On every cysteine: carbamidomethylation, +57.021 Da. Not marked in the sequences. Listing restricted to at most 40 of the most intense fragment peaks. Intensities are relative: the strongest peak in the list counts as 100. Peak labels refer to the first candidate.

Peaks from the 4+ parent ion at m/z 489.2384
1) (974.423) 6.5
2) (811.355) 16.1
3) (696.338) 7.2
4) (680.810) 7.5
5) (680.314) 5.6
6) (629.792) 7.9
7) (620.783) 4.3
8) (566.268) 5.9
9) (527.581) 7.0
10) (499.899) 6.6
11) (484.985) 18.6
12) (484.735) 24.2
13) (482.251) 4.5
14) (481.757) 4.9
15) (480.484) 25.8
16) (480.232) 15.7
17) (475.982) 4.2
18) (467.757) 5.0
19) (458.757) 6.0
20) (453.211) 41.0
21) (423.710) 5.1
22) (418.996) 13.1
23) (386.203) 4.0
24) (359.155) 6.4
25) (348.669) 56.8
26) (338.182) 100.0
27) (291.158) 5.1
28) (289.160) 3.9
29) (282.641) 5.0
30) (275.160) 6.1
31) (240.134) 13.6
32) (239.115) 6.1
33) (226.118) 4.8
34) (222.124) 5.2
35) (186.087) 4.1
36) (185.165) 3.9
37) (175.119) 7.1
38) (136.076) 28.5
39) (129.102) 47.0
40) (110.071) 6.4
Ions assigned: 110.07 H immonium | 136.08 Y immonium | 175.12 y(1) | 186.09 GQ internal | 239.12 TH internal | 240.13 b(2)-H2O | 282.64 y(4)-NH3++ | 289.16 b(5)-H2O++ | 291.16 y(4)++ | 338.18 y(2) | 348.67 y(5)++ | 359.16 DDK internal | 386.20 TGQV internal | 453.21 y(3) | 481.76 b(9)-H2O++ | 482.25 b(9)-NH3++ | 484.74 p-H2O++++ | 484.99 p-NH3++++ | 566.27 y(14)+++ | 620.78 y(10)-H2O++ | 629.79 y(10)++ | 680.31 y(11)++ | 680.81 y(11)++ isotope | 696.34 y(5) | 811.36 y(6) | 974.42 y(7)
Matches: {"EKVTHTGQVYDDKDYR": 0.99}
Mods: none
Calculated mass: 1952.9228 Da
Intensity explained: 72%
Protein: NADH dehydrogenase [ubiquinone] iron-sulfur protein 6, mitochondrial (NDUFS6, O75380)
Residues whose order the peaks leave open: E1-K2, V3-H5, G7-V9

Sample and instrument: Derived from Homo sapiens. Peptides were fragmented with HCD.